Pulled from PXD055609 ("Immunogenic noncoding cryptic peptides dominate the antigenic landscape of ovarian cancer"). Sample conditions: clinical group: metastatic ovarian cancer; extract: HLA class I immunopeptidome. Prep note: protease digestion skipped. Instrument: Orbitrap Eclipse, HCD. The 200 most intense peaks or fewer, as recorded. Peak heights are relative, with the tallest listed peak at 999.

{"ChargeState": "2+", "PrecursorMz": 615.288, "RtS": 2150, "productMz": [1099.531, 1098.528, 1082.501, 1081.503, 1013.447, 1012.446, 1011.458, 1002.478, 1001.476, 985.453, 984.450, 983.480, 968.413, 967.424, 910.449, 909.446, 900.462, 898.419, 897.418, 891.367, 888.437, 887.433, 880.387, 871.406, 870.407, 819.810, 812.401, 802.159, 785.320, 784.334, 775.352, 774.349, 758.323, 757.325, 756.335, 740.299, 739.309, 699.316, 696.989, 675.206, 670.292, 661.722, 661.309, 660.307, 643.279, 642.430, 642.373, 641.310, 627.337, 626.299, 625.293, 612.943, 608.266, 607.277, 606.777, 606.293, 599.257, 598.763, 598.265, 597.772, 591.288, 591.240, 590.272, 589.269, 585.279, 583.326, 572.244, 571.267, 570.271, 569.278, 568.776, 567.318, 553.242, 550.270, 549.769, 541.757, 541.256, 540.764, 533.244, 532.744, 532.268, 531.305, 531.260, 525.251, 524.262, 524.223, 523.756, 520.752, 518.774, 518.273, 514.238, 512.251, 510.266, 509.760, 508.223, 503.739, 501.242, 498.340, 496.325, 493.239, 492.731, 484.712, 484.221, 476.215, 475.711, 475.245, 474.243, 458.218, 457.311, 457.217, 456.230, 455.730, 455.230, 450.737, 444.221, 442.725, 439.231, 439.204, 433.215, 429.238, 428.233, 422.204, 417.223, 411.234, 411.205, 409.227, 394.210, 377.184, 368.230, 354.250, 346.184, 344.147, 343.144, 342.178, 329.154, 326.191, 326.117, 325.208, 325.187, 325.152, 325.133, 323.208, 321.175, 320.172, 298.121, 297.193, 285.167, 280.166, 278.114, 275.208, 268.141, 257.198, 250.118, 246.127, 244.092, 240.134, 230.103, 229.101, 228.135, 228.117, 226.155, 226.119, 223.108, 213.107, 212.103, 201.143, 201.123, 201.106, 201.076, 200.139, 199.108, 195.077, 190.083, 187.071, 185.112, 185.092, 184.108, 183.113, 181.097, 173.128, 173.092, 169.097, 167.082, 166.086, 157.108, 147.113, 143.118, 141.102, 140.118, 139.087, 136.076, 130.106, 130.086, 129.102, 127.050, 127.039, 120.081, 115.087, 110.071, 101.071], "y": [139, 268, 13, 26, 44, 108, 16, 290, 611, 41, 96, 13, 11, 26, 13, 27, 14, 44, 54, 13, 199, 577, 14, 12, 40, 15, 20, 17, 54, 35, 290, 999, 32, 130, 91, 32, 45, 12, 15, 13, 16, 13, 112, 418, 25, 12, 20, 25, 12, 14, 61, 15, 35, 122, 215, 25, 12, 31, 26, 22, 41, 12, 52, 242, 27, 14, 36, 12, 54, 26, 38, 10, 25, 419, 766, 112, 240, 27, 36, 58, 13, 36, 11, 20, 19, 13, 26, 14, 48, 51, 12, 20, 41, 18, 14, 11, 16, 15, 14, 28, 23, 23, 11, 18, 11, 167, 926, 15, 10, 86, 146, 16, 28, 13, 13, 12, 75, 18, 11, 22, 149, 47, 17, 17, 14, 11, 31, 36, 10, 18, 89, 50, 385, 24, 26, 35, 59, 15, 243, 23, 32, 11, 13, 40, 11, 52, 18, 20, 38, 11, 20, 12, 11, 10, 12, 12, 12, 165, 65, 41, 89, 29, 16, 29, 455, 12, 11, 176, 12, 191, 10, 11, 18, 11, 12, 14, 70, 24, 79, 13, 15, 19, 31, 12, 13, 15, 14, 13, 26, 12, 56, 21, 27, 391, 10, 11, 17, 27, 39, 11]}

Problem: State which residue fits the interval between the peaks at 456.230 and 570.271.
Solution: The spacing of 114.041 matches asparagine (N), whose residue mass is 114.043.

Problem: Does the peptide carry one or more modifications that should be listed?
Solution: No.

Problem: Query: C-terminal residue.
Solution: G (glycine).

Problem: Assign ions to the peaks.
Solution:
mz,ion
101.071,imm. Q
184.108,PN-CO internal
185.112,PN-CO internal M+1
187.071,AD internal
190.083,y2
200.139,NL-CO internal
201.106,a2
212.103,PN internal
213.107,PN internal M+1
228.135,NL internal
229.101,b2
230.103,b2 M+1
244.092,DQ internal
285.167,QR internal
325.133,b3-H2O
325.187,PNL internal
326.117,b3-NH3
326.191,PNL internal M+1
329.154,y3-NH3
342.178,NLN internal
343.144,b3
344.147,b3 M+1
346.184,y3
428.233,a4
429.238,a4 M+1
439.204,b4-NH3
439.231,PNLN internal
444.221,y8++
456.230,b4
457.217,y4-NH3
458.218,y4-NH3 M+1
474.243,y4
475.245,y4 M+1
492.731,y9-NH3++
501.242,y9++
510.266,PNLNA internal
514.238,DQRN internal
520.752,b9++
540.764,y10-H2O++
541.256,y10-NH3++
541.757,y10-NH3++ M+1
549.769,y10++
550.270,y10++ M+1
553.242,b5-NH3
570.271,b5
572.244,y5-NH3
589.269,y5
590.272,y5 M+1
606.777,precursor-NH3++
607.277,precursor-NH3++ M+1
625.293,PNLNAD internal
626.299,PNLNAD internal M+1
641.310,b6
643.279,y6-NH3
660.307,y6
661.309,y6 M+1
739.309,b7-NH3
756.335,b7
757.325,y7-NH3
758.323,y7-NH3 M+1
774.349,y7
775.352,y7 M+1
870.407,y8-NH3
871.406,y8-NH3 M+1
887.433,y8
888.437,y8 M+1
984.450,y9-NH3
985.453,y9-NH3 M+1
1001.476,y9
1002.478,y9 M+1
1081.503,y10-NH3
1082.501,y10-NH3 M+1
1098.528,y10
1099.531,y10 M+1

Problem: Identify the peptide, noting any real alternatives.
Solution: MPNLNADQRNG
Confidence: 0.99

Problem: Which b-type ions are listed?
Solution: b2, b3, b4, b5, b6, b7 and b9.

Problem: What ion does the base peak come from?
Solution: The peak at m/z 774.349 comes from y7, that is, the last 7 residues (NADQRNG), charge 1+.

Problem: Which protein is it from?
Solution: Immunoglobulin G-binding protein A (spa, P38507, Staphylococcus aureus), residues 53 to 63.

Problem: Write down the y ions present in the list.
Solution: y2, y3, y4, y5, y6, y7, y8, y9 and y10.